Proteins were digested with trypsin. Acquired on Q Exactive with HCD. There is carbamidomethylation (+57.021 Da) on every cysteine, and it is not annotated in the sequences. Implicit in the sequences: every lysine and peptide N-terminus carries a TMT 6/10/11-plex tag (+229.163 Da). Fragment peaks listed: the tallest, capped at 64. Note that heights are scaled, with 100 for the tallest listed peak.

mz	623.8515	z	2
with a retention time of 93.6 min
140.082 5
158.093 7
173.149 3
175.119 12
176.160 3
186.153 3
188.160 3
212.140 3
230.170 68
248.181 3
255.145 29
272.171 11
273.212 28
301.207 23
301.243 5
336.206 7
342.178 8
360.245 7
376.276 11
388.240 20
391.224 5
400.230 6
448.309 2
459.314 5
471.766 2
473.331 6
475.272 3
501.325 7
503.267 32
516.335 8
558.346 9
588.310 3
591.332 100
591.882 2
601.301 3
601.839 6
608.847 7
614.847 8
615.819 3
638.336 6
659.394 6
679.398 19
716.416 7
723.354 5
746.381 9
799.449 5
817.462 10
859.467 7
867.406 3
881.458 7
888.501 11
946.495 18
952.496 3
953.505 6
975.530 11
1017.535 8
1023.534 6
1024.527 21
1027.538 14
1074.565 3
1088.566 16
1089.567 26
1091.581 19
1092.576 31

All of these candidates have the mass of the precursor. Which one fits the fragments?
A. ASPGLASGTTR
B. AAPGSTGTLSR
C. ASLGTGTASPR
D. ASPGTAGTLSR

Best fit: C
Matched b and y ions: 5 for A, 3 for B, 15 for C and 5 for D.

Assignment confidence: confident
Fragment matches: y1-NH3 at 158.093, y1 at 175.119, whole tag at 230.170, y2-NH3 at 255.145, y2 at 272.171, a1 at 273.212, b1 at 301.207, y3-NH3 at 342.178, a2 at 360.245, b2 at 388.240, a3 at 473.331, b3 at 501.325, b4 at 558.346, y6 at 588.310, p-H2O++ at 614.847, b5 at 659.394, b6 at 716.416, y8 at 746.381, b7-H2O at 799.449, b7 at 817.462, y9 at 859.467, b8 at 888.501, y10 at 946.495, b9 at 975.530